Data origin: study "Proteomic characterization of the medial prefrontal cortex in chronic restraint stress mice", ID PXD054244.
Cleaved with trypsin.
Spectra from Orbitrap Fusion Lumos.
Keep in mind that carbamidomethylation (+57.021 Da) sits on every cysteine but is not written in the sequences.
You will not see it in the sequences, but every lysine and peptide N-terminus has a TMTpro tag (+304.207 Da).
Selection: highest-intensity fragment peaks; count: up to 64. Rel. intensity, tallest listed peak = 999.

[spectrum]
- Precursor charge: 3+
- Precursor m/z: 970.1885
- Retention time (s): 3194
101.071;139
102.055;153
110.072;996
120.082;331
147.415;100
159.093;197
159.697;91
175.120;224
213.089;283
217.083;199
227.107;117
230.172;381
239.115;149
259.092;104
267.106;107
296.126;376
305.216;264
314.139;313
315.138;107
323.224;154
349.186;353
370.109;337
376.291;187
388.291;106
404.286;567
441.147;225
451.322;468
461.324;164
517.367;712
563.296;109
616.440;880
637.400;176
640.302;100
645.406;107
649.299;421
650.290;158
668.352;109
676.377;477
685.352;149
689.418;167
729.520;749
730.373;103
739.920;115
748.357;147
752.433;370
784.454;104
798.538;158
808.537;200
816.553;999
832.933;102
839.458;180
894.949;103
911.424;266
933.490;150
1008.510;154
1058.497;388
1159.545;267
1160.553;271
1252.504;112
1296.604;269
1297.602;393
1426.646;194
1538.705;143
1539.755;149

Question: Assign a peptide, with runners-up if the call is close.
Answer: VLVLSPDTLQLEHTFYVGQDSSR [99%]

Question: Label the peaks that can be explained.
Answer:
| m/z | ion |
|---|---|
| 101.071 | Imm-Q |
| 102.055 | Imm-E |
| 110.072 | Imm-H |
| 120.082 | Imm-F |
| 175.120 | y1 |
| 213.089 | PD internal |
| 217.083 | DT internal |
| 239.115 | HT internal |
| 296.126 | PDT-H2O internal |
| 305.216 | cleaved tag |
| 314.139 | PDT internal |
| 349.186 | y3 |
| 376.291 | a1 |
| 404.286 | b1 |
| 517.367 | b2 |
| 616.440 | b3 |
| 649.299 | y6 |
| 729.520 | b4 |
| 748.357 | y7 |
| 798.538 | b5-H2O |
| 816.553 | b5 |
| 911.424 | y8 |
| 1058.497 | y9 |
| 1159.545 | y10 |
| 1160.553 | y10 isotope |
| 1296.604 | y11 |
| 1297.602 | y11 isotope |
| 1538.705 | y13 |

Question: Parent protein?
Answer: Rho guanine nucleotide exchange factor 17 (Arhgef17, Q80U35), residues 1833 to 1855.